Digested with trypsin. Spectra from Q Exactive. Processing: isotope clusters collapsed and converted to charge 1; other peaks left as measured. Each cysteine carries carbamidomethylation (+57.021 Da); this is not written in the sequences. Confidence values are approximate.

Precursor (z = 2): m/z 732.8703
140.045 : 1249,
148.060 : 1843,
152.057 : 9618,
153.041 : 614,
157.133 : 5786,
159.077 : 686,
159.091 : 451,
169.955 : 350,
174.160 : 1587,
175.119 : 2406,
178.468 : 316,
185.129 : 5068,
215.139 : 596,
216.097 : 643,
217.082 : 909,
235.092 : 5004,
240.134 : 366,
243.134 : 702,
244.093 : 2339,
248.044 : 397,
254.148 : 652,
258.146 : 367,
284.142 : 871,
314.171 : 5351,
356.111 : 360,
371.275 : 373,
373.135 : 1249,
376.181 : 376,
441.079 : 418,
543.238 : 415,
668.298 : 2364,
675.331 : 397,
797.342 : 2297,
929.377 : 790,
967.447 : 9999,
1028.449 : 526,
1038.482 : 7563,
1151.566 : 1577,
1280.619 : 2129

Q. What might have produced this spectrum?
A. AIEIAGLEYQSDR
Posterior probability: 99%
Other possibilities: -

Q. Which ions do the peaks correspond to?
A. y8 = 967.447 | y9 = 1038.482 | a2 = 157.133 | b3 = 314.171 | b2 = 185.129 | y1 = 175.119 | y5 = 668.298 | y6 = 797.342 | y11 = 1280.619 | y10 = 1151.566 | internal IE = 243.134 | internal QS = 216.097 | internal IE-CO = 215.139

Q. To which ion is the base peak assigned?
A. The peak at m/z 967.447 belongs to y8, i.e. the last 8 residues (GLEYQSDR), charge 1+.